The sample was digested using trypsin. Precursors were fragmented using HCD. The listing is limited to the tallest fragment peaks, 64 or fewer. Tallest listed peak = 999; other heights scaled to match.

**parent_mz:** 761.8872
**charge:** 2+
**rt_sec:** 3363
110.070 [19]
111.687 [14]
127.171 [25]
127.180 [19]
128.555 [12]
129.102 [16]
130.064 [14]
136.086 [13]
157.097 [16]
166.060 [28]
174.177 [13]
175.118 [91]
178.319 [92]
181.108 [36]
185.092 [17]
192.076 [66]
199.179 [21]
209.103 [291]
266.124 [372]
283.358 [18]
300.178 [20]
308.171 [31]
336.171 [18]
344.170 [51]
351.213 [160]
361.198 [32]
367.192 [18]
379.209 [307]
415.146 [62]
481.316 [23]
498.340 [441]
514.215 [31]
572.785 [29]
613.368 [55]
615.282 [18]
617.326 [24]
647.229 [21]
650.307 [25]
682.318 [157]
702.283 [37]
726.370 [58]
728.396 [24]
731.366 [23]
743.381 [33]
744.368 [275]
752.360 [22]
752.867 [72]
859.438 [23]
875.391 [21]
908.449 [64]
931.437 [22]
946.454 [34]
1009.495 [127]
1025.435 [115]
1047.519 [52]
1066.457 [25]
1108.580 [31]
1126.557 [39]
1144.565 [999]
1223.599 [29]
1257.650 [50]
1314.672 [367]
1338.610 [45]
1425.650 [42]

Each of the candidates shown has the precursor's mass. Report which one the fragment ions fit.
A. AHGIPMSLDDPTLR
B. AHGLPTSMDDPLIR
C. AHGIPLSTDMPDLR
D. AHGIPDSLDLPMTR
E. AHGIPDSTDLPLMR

B

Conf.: 99%
Assignments:
m/z 110.070: imm H
m/z 175.118: y1+
m/z 181.108: a2+
m/z 209.103: b2+
m/z 266.124: b3+
m/z 308.171: HGL internal
m/z 351.213: a4+
m/z 361.198: b4-H2O+
m/z 379.209: b4+
m/z 481.316: y4-NH3+
m/z 498.340: y4+
m/z 572.785: y10++
m/z 613.368: y5+
m/z 647.229: PTSMDD internal
m/z 726.370: y13++
m/z 728.396: y6+
m/z 859.438: y7+
m/z 946.454: y8+
m/z 1025.435: b10+
m/z 1047.519: y9+
m/z 1126.557: y10-H2O+
m/z 1144.565: y10+
m/z 1257.650: y11+
m/z 1314.672: y12+